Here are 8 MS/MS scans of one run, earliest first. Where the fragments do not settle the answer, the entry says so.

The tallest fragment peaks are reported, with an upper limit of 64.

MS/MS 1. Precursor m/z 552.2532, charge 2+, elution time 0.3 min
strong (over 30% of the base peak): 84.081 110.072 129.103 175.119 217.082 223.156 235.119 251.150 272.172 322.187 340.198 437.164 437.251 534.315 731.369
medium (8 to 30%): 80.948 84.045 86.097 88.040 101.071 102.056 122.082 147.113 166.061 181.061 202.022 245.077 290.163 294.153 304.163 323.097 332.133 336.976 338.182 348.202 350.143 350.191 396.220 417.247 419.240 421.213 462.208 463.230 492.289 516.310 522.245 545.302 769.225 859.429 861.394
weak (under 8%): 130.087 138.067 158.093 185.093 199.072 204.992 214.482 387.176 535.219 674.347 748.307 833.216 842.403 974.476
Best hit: DEQGEQLER (0.99)
Mass error: +2.5 ppm
Intensity explained: 22%
Bonds covered: 7 of 8
Measured neutral mass: 1102.492 Da
Peptide ends: one end was not made by the enzyme
Fragment assignments:
175.12: y1
304.16: y2
417.25: y3
545.30: y4
674.35: y5
731.37: y6
859.43: y7
245.08: b2
158.09: y1-NH3
842.40: y7-NH3
421.21: y7-H2O^2
88.04: a1
217.08: a2
84.05: imm(E-H2O)
86.10: imm(L/I)
101.07: imm(Q)
102.06: imm(E)

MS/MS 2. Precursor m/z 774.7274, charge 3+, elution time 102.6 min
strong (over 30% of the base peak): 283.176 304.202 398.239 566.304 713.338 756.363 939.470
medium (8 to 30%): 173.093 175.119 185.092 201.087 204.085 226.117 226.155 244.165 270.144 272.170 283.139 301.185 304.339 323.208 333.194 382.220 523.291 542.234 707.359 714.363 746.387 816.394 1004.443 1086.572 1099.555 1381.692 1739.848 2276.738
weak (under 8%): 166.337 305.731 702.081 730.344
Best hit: SPPQRPPPQGGPGQPQGMQPPGK as its M+2 isotope (0.90)
Intensity explained: 50%
Bonds covered: 7 of 22
Organism: Callithrix jacchus
Measured neutral mass: 2321.160 Da (M+2 peak)
Fragment assignments:
301.19: y3
398.24: y4
714.36: y7
939.47: y9
185.09: b2
566.30: b5
1099.56: b11
1381.69: b14
283.18: y3-H2O
283.14: int PQG
382.22: int PQR
542.23: int PQGMQ

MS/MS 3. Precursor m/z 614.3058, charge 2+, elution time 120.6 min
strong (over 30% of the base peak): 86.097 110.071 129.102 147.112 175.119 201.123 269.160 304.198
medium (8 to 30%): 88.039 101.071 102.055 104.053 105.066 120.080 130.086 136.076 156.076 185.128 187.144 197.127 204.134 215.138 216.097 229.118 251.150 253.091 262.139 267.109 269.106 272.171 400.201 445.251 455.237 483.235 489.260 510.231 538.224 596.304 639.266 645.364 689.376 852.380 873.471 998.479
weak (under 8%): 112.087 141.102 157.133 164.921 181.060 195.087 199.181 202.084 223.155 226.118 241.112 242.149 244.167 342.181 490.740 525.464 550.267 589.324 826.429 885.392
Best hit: DIDGHTVNLDK as its M+1 isotope (0.99)
Intensity explained: 51%
Bonds covered: 8 of 10
Organism: Callithrix jacchus
Measured neutral mass: 1226.597 Da (M+1 peak)
Fragment assignments:
147.11: y1
262.14: y2
489.26: y4
689.38: y6
826.43: y7
998.48: y9
229.12: b2
538.22: b5
639.27: b6
852.38: b8
483.24: b9^2
129.10: y1-H2O
130.09: y1-NH3
490.74: y9-H2O^2
88.04: a1
201.12: a2
510.23: a5
195.09: int GH
86.10: imm(L/I)
110.07: imm(H)

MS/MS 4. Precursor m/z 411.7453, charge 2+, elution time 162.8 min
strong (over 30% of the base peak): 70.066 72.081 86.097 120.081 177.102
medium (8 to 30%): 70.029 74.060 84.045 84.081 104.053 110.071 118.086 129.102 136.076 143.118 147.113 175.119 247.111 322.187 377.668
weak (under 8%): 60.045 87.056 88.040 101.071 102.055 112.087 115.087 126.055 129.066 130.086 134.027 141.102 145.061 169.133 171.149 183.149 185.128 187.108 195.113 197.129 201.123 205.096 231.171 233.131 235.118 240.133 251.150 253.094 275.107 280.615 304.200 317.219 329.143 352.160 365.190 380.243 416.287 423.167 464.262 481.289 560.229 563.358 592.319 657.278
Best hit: no peptide assigned
Measured neutral mass: 821.476 Da

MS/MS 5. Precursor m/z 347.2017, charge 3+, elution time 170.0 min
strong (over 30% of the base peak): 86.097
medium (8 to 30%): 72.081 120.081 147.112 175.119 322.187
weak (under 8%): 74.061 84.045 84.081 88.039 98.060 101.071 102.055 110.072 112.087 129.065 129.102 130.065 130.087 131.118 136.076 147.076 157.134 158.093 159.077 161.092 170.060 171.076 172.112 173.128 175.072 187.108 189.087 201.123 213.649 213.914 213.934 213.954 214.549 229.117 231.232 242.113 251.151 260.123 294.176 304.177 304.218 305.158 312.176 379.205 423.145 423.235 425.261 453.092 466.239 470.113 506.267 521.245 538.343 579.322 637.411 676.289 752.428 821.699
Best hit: SSIDVLLHR (0.95)
Mass error: +1.0 ppm
Intensity explained: 50%
Bonds covered: 6 of 8
Organism: Callithrix jacchus
Measured neutral mass: 1038.583 Da
Peptide ends: one end was not made by the enzyme
Fragment assignments:
175.12: y1
312.18: y2
425.26: y3
538.34: y4
637.41: y5
175.07: b2
158.09: y1-NH3
147.08: a2
173.13: int SI-CO
201.12: int SI
229.12: int ID
251.15: int LH
72.08: imm(V)
86.10: imm(L/I)
88.04: imm(D)
110.07: imm(H)
112.09: imm(R-NH3)

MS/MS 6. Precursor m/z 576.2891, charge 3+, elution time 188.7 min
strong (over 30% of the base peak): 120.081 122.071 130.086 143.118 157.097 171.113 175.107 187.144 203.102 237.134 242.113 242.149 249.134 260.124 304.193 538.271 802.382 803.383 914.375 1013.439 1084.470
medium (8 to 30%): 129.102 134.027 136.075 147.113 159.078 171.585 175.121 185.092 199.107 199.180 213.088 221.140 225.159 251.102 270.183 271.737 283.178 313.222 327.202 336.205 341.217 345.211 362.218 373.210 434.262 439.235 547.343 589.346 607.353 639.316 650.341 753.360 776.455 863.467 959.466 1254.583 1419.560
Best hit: TTGLVGLAVC(cm)NTPHER as its M+1 isotope (0.99)
Intensity explained: 37%
Bonds covered: 11 of 15
Measured neutral mass: 1725.845 Da (M+1 peak)
Fragment assignments:
175.12: y1
538.27: y4
639.32: y5
753.36: y6
914.38: y7
1013.44: y8
1084.47: y9
1254.58: y11
203.10: b2
260.12: b3
373.21: b4
185.09: b2-H2O
242.11: b3-H2O
175.11: a2
345.21: a4
242.15: int GLA
270.18: int GLV
327.20: int GLVG
341.22: int VGLA

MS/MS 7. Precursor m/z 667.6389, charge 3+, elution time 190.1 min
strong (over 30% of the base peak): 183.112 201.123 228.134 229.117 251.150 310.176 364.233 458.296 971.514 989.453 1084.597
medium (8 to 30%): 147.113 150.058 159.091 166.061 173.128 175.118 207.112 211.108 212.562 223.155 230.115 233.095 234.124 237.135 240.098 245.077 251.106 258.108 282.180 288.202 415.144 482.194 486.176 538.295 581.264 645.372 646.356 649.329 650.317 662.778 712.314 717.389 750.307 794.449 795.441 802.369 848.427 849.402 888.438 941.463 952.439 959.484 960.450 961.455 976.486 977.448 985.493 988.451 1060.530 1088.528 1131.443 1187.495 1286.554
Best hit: EVVAGSHELGQDYEHVTM (0.55)
Measured neutral mass: 1999.895 Da
Fragment assignments:
150.06: y1
251.11: y2
229.12: b2
233.10: y2-H2O
211.11: b2-H2O
310.18: b3-H2O
961.46: b10-H2O
201.12: a2

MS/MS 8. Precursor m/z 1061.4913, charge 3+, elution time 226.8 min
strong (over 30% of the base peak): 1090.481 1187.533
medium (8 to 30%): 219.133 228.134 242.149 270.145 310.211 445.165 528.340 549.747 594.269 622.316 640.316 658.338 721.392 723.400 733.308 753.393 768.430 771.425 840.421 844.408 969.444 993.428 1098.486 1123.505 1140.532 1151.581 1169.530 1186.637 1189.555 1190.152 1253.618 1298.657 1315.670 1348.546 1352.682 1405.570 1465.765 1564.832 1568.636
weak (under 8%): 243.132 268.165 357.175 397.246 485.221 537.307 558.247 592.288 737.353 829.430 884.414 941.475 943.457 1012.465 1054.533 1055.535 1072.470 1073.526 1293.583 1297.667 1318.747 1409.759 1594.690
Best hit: VSTIEQLSTNLEWLYGC(cm)PPPYHTFEEA (0.90)
Mass error: -2.2 ppm
Intensity explained: 47%
Bonds covered: 11 of 26
Organism: Callithrix jacchus
Measured neutral mass: 3181.452 Da
Peptide ends: one end was not made by the enzyme
Fragment assignments:
733.31: y6
993.43: y8
1090.48: y9
1187.53: y10
594.27: y10^2
1348.55: y11
1405.57: y12
1568.64: y13
658.34: b6
771.43: b7
1186.64: b11
1315.67: b12
1072.47: y9-H2O
1169.53: y10-H2O
270.15: b3-H2O
1055.54: b10-H2O
1297.67: b12-H2O
228.13: int NL
242.15: int QL
243.13: int IE
357.18: int NLE
592.29: int PPPYH

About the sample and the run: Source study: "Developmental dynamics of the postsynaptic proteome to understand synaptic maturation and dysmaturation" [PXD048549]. Species listed for the study: Callithrix jacchus and Mus musculus. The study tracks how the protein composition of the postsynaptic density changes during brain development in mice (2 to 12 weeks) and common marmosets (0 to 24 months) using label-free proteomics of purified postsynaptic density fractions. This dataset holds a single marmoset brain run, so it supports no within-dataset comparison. Postsynaptic density purified by differential and sucrose gradient centrifugation; reduction, carboxymethylation, desalting, trypsin digestion; nano-LC C18 250 min gradient on Q Exactive HF-X, positive mode, top-10 data-dependent acquisition, label-free quantification. Experimental condition: health: normal; time: adult; extract: postsynaptic density fraction. The proteins had been digested by trypsin. Precursors were fragmented using HCD; instrument: Q Exactive HF-X.